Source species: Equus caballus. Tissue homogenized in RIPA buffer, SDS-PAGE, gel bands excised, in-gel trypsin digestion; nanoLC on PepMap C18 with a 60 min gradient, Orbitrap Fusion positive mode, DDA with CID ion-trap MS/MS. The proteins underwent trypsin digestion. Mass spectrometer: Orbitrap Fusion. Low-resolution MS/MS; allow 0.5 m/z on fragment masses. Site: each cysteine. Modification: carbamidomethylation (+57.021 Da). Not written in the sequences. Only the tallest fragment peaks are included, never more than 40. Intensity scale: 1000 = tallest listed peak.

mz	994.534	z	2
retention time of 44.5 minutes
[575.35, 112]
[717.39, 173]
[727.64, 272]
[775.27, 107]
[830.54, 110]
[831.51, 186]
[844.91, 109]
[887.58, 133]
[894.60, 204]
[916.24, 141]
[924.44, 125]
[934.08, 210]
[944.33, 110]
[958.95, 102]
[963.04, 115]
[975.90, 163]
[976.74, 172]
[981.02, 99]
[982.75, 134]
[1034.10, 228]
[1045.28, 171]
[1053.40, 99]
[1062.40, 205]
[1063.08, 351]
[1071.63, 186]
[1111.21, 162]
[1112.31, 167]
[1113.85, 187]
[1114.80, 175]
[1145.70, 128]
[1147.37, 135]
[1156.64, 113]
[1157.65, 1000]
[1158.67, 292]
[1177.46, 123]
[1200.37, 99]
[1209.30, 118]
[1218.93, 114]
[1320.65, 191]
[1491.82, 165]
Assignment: IAALQSFADQLIAAGHYAK (confidence 90%)
PTMs: none; Order taken from the database: I1-Q5, S6-D9, Q10-L11, G15-K19
Ions assigned:
- y5+, 575.35
- y7+, 717.39
- y8+, 830.54
- y10+, 1071.63
- y14+, 1491.82